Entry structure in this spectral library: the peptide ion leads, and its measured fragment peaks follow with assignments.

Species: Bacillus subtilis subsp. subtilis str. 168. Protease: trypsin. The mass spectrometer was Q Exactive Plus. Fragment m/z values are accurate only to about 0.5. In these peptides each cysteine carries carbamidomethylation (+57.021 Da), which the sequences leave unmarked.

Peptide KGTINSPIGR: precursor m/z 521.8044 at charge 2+
mass=158.15, ab=2
mass=159.05, ab=2
mass=169.01, ab=5
mass=175.08, ab=10, ion=y1
mass=176.10, ab=2
mass=185.97, ab=8, ion=b2
mass=187.00, ab=3
mass=197.10, ab=3
mass=198.35, ab=2
mass=214.50, ab=2
mass=215.21, ab=5, ion=y2-NH3
mass=226.19, ab=4
mass=227.20, ab=2
mass=232.13, ab=10, ion=y2
mass=233.25, ab=2
mass=259.24, ab=7, ion=a3
mass=260.19, ab=6
mass=270.19, ab=6, ion=b3-NH3
mass=276.18, ab=50
mass=277.23, ab=55
mass=299.25, ab=3
mass=311.10, ab=5
mass=313.30, ab=4
mass=354.31, ab=4
mass=372.36, ab=4, ion=a4
mass=382.34, ab=14, ion=b4-H2O
mass=388.29, ab=13
mass=389.15, ab=4
mass=405.20, ab=12
mass=406.38, ab=38, ion=b8++
mass=424.38, ab=4, ion=y4-H2O
mass=442.35, ab=41, ion=y4
mass=443.39, ab=5, ion=y4 isotope
mass=479.39, ab=15
mass=485.72, ab=7
mass=490.69, ab=9
mass=494.85, ab=11
mass=495.83, ab=9
mass=496.48, ab=7, ion=b5-H2O
mass=529.48, ab=14, ion=y5
mass=530.43, ab=5, ion=y5 isotope
mass=565.41, ab=3
mass=583.31, ab=2, ion=b6-H2O
mass=584.40, ab=3, ion=b6-NH3
mass=601.61, ab=4, ion=b6
mass=608.06, ab=3
mass=625.47, ab=6, ion=y6-H2O
mass=626.48, ab=14, ion=y6-NH3
mass=643.48, ab=92, ion=y6
mass=644.56, ab=16, ion=y6 isotope
mass=663.47, ab=2
mass=756.58, ab=33, ion=y7
mass=757.76, ab=5, ion=y7 isotope
mass=794.00, ab=4
mass=811.57, ab=6, ion=b8
mass=839.63, ab=18, ion=y8-H2O
mass=840.63, ab=6
mass=857.58, ab=19, ion=y8
mass=858.81, ab=5
mass=896.52, ab=18, ion=y9-H2O
mass=897.68, ab=13
mass=914.73, ab=100, ion=y9
mass=915.78, ab=25, ion=y9 isotope
mass=924.74, ab=3
Est. probability: 0.99

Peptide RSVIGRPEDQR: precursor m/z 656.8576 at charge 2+
mass=225.24, ab=2
mass=267.10, ab=2
mass=268.14, ab=4
mass=269.19, ab=2
mass=285.25, ab=3, ion=y2-H2O
mass=286.18, ab=7, ion=y2-NH3
mass=303.25, ab=51, ion=y2
mass=304.19, ab=3
mass=342.31, ab=2
mass=366.29, ab=2
mass=383.23, ab=7
mass=396.37, ab=2
mass=400.25, ab=3, ion=y3-H2O
mass=418.32, ab=7, ion=y3
mass=448.46, ab=6
mass=456.51, ab=2
mass=470.00, ab=3
mass=496.70, ab=5
mass=497.64, ab=7
mass=506.03, ab=40, ion=b9++
mass=510.31, ab=3
mass=513.38, ab=5, ion=b5
mass=551.80, ab=5
mass=552.77, ab=8
mass=561.17, ab=24
mass=570.09, ab=100, ion=b10++ or y10-H2O++
mass=578.94, ab=74, ion=y10++
mass=579.58, ab=34
mass=617.91, ab=46
mass=618.60, ab=47
mass=626.85, ab=70
mass=627.52, ab=43
mass=630.26, ab=26
mass=631.16, ab=17
mass=761.58, ab=2
mass=766.54, ab=2, ion=b7
mass=815.42, ab=2
mass=853.83, ab=2
mass=854.61, ab=3
mass=877.91, ab=3
mass=878.74, ab=3
mass=894.75, ab=8
mass=895.56, ab=19, ion=b8
mass=896.64, ab=7, ion=b8 isotope
mass=912.75, ab=8
mass=913.80, ab=4
mass=951.76, ab=3
mass=968.82, ab=6
mass=976.58, ab=4
mass=992.48, ab=7, ion=b9-H2O
mass=993.61, ab=18, ion=b9-NH3
mass=994.76, ab=8, ion=b9-NH3 isotope
mass=1010.13, ab=15
mass=1010.79, ab=32, ion=b9
mass=1011.76, ab=15, ion=b9 isotope
mass=1085.91, ab=2
mass=1103.58, ab=2
mass=1104.66, ab=2
mass=1120.84, ab=4
mass=1121.71, ab=7, ion=b10-NH3
mass=1122.65, ab=3, ion=b10-NH3 isotope
mass=1138.71, ab=5
mass=1139.69, ab=5
mass=1156.87, ab=3
Est. probability: 0.99

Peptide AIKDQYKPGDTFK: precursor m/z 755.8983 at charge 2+
mass=226.15, ab=1
mass=244.20, ab=3
mass=270.40, ab=3
mass=294.26, ab=1
mass=354.39, ab=2
mass=371.33, ab=2
mass=395.42, ab=11, ion=y3
mass=396.34, ab=1, ion=y3 isotope
mass=407.25, ab=3
mass=410.43, ab=2
mass=428.43, ab=9, ion=b4
mass=500.37, ab=2
mass=518.37, ab=5
mass=533.51, ab=2, ion=y9-H2O++
mass=535.27, ab=3
mass=536.37, ab=4
mass=538.33, ab=3, ion=b5-H2O
mass=556.63, ab=3, ion=b5
mass=590.88, ab=3, ion=y10-H2O++
mass=591.75, ab=2
mass=600.19, ab=13, ion=y10++
mass=646.31, ab=18
mass=655.34, ab=21
mass=663.63, ab=9
mass=664.35, ab=100, ion=y6
mass=665.54, ab=12, ion=y6 isotope
mass=691.84, ab=13
mass=719.51, ab=18, ion=b6
mass=720.47, ab=9, ion=b6 isotope
mass=774.70, ab=4
mass=792.66, ab=16, ion=y7
mass=793.49, ab=4, ion=y7 isotope
mass=804.47, ab=1
mass=809.56, ab=1
mass=829.67, ab=1
mass=847.50, ab=18, ion=b7
mass=848.58, ab=6, ion=b7 isotope
mass=926.49, ab=1
mass=932.62, ab=2
mass=937.55, ab=4, ion=y8-H2O
mass=938.60, ab=2
mass=939.57, ab=1
mass=955.66, ab=17, ion=y8
mass=956.70, ab=5, ion=y8 isotope
mass=1007.54, ab=1
mass=1048.65, ab=3
mass=1065.75, ab=6, ion=y9-H2O
mass=1066.70, ab=13, ion=y9-NH3
mass=1067.56, ab=4, ion=y9-NH3 isotope
mass=1068.69, ab=2
mass=1083.61, ab=7, ion=y9
mass=1116.72, ab=24, ion=b10
mass=1117.83, ab=6, ion=b10 isotope
mass=1163.56, ab=2
mass=1180.66, ab=6, ion=y10-H2O
mass=1181.87, ab=3
mass=1198.72, ab=18, ion=y10
mass=1199.80, ab=10, ion=y10 isotope
mass=1217.93, ab=3, ion=b11
mass=1218.81, ab=2, ion=b11 isotope
mass=1326.72, ab=3, ion=y11
mass=1327.67, ab=2, ion=y11 isotope
mass=1364.85, ab=4, ion=b12
mass=1365.97, ab=1, ion=b12 isotope
Est. probability: 0.99

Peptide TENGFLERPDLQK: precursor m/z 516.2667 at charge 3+
mass=168.14, ab=1
mass=170.06, ab=1
mass=203.03, ab=5, ion=a2
mass=231.09, ab=7, ion=b2
mass=327.21, ab=2
mass=342.23, ab=1
mass=388.39, ab=2, ion=y3
mass=443.49, ab=2, ion=y7++
mass=484.44, ab=1
mass=489.77, ab=2
mass=490.57, ab=4
mass=573.55, ab=2
mass=574.25, ab=1
mass=601.95, ab=10, ion=y10++
mass=602.59, ab=7
mass=641.86, ab=1
mass=643.69, ab=1
mass=650.59, ab=7
mass=659.16, ab=100, ion=y11++
mass=660.03, ab=18
mass=714.87, ab=3
mass=723.74, ab=5, ion=y12++
mass=728.74, ab=1
mass=729.39, ab=1
mass=929.52, ab=1
Est. probability: 0.99